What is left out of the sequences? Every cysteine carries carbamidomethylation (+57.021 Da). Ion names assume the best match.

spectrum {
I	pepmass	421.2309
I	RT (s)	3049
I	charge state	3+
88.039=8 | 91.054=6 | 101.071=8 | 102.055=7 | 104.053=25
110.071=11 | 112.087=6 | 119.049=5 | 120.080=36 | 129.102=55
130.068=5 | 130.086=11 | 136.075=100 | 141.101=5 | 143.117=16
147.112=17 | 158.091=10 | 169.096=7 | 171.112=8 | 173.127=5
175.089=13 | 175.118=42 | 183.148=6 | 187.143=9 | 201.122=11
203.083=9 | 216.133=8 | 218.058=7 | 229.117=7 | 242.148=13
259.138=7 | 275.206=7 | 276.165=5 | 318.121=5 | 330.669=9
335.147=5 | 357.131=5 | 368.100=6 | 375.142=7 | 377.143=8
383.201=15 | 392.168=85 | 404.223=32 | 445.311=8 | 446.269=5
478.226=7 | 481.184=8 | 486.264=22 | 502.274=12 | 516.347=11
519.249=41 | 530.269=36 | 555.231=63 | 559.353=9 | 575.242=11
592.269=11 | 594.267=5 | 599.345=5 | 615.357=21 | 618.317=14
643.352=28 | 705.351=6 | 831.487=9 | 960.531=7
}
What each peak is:
y_1: 147.11
y_2: 275.21
y_4: 445.31
y_5: 516.35
y_8: 831.49
y_9: 960.53
b_2: 203.08
y_1-H2O: 129.10
y_1-NH3: 130.09
a_2: 175.09
immonium D: 88.04
immonium E: 102.06
immonium M: 104.05
Best hit: MAVESDIAGLKK (very likely)
Modified residues: none
Theoretical neutral mass: 1260.6748 Da
Error: -3.1 ppm
Backbone bonds with an ion: 7 of 11
Order taken from the database: M1-A2, S5-I7, G9-L10
Probable co-eluting peptide: RPEFIVDGATR/3 at m/z 420.89, with y_1 175.12, y_2 276.17, b_3 383.20, y_4 404.22, y_5 519.25, b_4 530.27, y_6 618.32, b_5 643.35

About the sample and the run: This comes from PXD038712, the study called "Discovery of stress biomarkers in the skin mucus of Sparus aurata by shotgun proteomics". The analysed material came from Sparus aurata. Protease for the digest: trypsin. Spectra from Q Exactive.